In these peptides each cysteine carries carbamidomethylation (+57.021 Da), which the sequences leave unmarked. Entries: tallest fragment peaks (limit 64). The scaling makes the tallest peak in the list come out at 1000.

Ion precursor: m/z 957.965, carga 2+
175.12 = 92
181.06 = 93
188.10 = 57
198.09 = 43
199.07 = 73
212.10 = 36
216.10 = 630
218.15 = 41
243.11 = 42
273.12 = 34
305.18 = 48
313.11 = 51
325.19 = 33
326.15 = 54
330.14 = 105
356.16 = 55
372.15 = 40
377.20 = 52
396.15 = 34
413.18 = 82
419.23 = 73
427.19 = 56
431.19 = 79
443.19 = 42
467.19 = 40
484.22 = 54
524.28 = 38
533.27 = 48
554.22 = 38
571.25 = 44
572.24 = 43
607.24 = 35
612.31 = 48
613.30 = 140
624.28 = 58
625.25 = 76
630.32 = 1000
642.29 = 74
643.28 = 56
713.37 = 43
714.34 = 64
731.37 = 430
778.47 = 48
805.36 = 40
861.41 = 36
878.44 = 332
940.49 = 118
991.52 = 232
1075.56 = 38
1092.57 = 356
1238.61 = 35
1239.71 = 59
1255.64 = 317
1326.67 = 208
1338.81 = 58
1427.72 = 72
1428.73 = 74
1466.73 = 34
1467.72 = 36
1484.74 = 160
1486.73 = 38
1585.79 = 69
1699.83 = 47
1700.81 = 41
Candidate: SQNTGTAYTLFTPNNSAK
Estimated confidence: 99%
PTMs: none
Molecular formula: C82H127N23O30
Calculated monoisotopic mass: 1913.9119 Da
Explained intensity: 82%
Cleavages seen: 15 of 17
Measured neutral mass: 1913.915 Da
Residues the ladder does not order: S1-Q2, A17-K18
Interpreted peaks: y6 at 630.32, b2 at 216.10, y7 at 731.37, y10 at 1092.57, y8 at 878.44, y11 at 1255.64, y9 at 991.52, y12 at 1326.67, y14 at 1484.74, y6-NH3 at 613.30, b3 at 330.14, b4-H2O at 413.18, b4 at 431.19, y13 isotope at 1428.73, b7-H2O at 642.29, b2-NH3 at 199.07, y4 at 419.23, y13 at 1427.72, y15 at 1585.79, y7-NH3 at 714.34, a2 at 188.10, b7-NH3 at 643.28, internal TPNN at 427.19, internal PNNSA at 484.22, internal PNN at 326.15, b3-NH3 at 313.11, y6-H2O at 612.31, y5 at 533.27, y3 at 305.18, y16 at 1699.83, b6-H2O at 571.25, b2-H2O at 198.09, b6-NH3 at 572.24, internal QN at 243.11, y2 at 218.15, internal PN at 212.10, y8-NH3 at 861.41, y14-NH3 at 1467.72, y11-NH3 at 1238.61, internal NTG at 273.12, y14-H2O at 1466.73

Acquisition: Sampled organism(s): Bombyx mori. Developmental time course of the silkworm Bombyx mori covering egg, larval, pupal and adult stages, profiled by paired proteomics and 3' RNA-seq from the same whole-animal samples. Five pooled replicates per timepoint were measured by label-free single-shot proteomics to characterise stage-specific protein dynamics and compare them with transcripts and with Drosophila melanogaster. Sample conditions: material: whole animal; time: pupa, day 3 post-pupation; stage: pupa. Digestion of the proteins employed trypsin. Mass spectrometer: Orbitrap Exploris 480. Fragmentation method: HCD.